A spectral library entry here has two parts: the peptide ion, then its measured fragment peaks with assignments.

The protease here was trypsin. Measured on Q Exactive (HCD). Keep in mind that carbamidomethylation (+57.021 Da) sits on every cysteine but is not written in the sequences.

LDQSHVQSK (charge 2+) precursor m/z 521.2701
101.072 52 immonium Q
110.072 54 immonium H
129.103 89 y1-18
130.087 52 y1-17
136.076 18
147.113 83 y1
175.119 65
183.113 26
201.124 52 a2
216.134 20 y2-18
229.118 43 b2
234.145 68 y2
237.136 28 internal HV
301.060 22
344.193 26 y3-18
345.179 21 y3-17
362.204 38 y3
398.212 58 y7-18^2+
398.703 68 y7-17^2+
407.216 45 y7^2+
436.233 40
452.226 21 internal QSHV
455.722 16 y8-18^2+
461.273 41 y4
464.729 99 y8^2+
472.231 37
504.252 26
512.265 24 prec-18^2+
553.273 18 a5
567.255 20
581.272 19 b5
598.330 45 y5
680.337 19 b6
685.364 100 y6
796.394 39 y7-17
806.394 31
808.400 17 b7
813.428 39 y7
928.450 69 y8
929.441 27
Match confidence: 99%

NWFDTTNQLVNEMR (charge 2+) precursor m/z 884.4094
120.081 19 immonium F
130.065 19
142.061 10
159.092 20 immonium W
169.076 6
175.120 11 y1
187.088 5
256.109 11
273.135 100 a2
283.118 8 b2-18
284.102 13 b2-17
287.099 14
301.130 54 b2
306.160 20 y2
358.135 6
435.204 7 y3
448.199 25 b3
456.251 14
549.245 35 y4
563.226 5 b4
648.315 26 y5
761.398 20 y6
814.452 6
889.460 14 y7
911.497 43
919.986 5
1003.500 27 y8
1024.588 7
1104.547 27 y9
1106.098 5
1149.605 10
1205.596 32 y10
1297.688 8
1302.633 6
1303.602 7 y11-17
1320.626 51 y11
1412.729 14
1450.677 9 y12-17
1467.694 59 y12
1596.840 5
Match confidence: 99%